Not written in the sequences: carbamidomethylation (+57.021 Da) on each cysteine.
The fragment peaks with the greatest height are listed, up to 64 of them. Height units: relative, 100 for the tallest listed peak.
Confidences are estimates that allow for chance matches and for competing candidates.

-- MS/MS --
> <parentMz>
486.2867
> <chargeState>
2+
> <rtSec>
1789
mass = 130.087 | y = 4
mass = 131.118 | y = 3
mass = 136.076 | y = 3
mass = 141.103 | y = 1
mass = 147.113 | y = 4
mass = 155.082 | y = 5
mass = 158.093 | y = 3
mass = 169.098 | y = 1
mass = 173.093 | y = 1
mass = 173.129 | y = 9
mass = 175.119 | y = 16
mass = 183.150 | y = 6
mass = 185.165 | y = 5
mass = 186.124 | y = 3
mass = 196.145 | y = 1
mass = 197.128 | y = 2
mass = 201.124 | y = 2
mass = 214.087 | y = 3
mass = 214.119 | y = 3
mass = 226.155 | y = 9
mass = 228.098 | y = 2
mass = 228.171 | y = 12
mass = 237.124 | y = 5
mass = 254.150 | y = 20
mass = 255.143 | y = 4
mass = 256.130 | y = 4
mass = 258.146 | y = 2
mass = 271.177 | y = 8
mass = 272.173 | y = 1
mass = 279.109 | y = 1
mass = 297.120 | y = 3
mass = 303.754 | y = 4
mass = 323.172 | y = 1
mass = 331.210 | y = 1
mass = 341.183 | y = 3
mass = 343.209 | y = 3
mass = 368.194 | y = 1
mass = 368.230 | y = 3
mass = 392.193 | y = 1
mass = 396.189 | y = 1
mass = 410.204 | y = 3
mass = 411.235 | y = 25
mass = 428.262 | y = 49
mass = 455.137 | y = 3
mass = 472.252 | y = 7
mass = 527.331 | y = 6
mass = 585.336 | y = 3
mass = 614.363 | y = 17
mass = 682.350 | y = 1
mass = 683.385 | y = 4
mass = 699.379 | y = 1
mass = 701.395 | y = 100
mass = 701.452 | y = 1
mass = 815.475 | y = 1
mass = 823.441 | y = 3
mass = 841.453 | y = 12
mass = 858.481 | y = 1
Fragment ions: y1 +R 175.119; y3 +GV 331.210; y4 +P 428.262; y5 +V 527.331; y6 +S 614.363; y7 +S 701.395; y8 +R[Deamidated] 858.481; b2 +LR[Deamidated] 271.177; y1-NH3 158.093; y4-NH3 411.235; y7-H2O 683.385; y8-NH3 841.453; b2-NH3 254.150; b3-NH3 341.183; b4-H2O++ 214.119; int PG 155.082; int VP 197.128
Best candidate: LR[Deamidated]SSVPGVR (90%)
Mods: citrullination on R2; Share of listed intensity explained: 69%; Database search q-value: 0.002; Protein's organism: Equus caballus; Order taken from the database: G7-V8

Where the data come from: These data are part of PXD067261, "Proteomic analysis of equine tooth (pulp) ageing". Species: Equus caballus. Sample conditions: material: dental pulp of cheek tooth; extract: guanidine hydrochloride extract. The digest was prepared with trypsin. For these measurements the instrument was Q Exactive HF.